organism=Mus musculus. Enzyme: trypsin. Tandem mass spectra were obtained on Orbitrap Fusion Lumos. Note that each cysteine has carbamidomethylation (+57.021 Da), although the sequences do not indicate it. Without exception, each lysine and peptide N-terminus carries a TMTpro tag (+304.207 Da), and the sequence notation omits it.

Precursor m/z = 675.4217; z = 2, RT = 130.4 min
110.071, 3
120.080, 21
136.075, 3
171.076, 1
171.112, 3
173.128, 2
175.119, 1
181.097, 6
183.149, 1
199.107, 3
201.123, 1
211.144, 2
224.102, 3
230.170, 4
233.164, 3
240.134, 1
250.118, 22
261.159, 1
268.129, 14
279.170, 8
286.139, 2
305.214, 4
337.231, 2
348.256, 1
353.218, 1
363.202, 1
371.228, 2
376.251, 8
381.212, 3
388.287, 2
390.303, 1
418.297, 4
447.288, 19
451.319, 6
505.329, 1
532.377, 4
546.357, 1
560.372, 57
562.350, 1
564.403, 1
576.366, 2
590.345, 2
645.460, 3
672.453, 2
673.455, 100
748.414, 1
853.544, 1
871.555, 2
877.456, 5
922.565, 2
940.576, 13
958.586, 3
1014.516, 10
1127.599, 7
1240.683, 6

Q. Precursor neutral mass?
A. 1348.829 Da [(m/z − 1.00728) × 2].

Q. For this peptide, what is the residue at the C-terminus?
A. L/I (leucine or isoleucine).

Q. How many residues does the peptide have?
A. Peptide length = 10 residues.

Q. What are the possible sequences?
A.
#1 AAILPTSIFL, near certain

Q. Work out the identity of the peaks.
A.
immonium F	120.08
int(PT-28)	171.11
int(SI-28)	173.13
int(PT-18)	181.10
int(LP-28)	183.15
int(PT)	199.11
int(SI)	201.12
int(LP)	211.14
y2-18	261.16
int(PTS-18)	268.13
y2	279.17
int(PTS)	286.14
cleaved tag	305.21
a1	348.26
b1	376.25
b2	447.29
a3	532.38
b3	560.37
a4	645.46
b4	673.46
b6-18	853.54
b6	871.56
b7-18	940.58
b7	958.59

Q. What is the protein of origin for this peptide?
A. Protein arginine N-methyltransferase 5 (Prmt5, Q8CIG8), residues 228 to 237.

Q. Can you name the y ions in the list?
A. y2.